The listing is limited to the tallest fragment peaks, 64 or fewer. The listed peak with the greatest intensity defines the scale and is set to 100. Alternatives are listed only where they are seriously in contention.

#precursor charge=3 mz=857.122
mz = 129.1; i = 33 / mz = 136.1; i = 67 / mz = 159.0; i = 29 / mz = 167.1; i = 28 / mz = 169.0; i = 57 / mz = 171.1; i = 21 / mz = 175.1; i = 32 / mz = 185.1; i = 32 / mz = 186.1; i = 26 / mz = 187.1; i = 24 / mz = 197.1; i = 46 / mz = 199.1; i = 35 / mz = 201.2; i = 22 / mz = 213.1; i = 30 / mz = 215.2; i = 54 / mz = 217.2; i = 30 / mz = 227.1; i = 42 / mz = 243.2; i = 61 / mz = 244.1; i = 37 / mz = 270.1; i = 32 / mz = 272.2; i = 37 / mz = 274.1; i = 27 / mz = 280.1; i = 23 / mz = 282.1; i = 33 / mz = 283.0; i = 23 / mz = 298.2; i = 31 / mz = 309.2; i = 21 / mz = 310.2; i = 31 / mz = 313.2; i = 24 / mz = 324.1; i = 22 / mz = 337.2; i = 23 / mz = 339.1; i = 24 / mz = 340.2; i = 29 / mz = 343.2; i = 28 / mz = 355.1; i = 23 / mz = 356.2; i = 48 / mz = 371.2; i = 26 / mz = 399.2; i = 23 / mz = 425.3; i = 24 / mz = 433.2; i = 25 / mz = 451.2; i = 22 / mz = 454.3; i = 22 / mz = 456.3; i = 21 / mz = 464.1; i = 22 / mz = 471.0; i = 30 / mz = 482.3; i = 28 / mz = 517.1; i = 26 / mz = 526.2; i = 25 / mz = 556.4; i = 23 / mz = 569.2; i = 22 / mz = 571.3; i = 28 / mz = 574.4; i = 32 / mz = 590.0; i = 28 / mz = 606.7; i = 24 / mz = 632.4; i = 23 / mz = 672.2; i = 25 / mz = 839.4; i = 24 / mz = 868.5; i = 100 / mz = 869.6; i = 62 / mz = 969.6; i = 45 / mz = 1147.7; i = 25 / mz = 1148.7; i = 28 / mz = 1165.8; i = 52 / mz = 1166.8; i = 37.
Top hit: ELILSSEPS[Phospho]PAVTPVTPTTLIAPR (possible); or ELILSSEPSPAVT[Phospho]PVTPTTLIAPR (possible); or ELILSS[Phospho]EPSPAVTPVTPTTLIAPR (unlikely); or ELILS[Phospho]SEPSPAVTPVTPTTLIAPR (unlikely)
Positional isomers that this scan does not fully resolve.
Protein's organism: Mus musculus
Observed mass: 2568.344 Da
Matched peaks (top candidate): 175.1 -> y1; 215.2 -> a2; 243.2 -> b2; 272.2 -> y2; 343.2 -> y3; 356.2 -> b3; 456.3 -> y4; 556.4 -> b5; 569.2 -> y5; 868.5 -> y8; 969.6 -> y9; 1147.7 -> y11-18; 1148.7 -> y11-17; 1165.8 -> y11; 1166.8 -> y11 M+1

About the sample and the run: Species of origin: Mus musculus. Acquired on Orbitrap Fusion Lumos. Fragment tolerance: 0.5 m/z.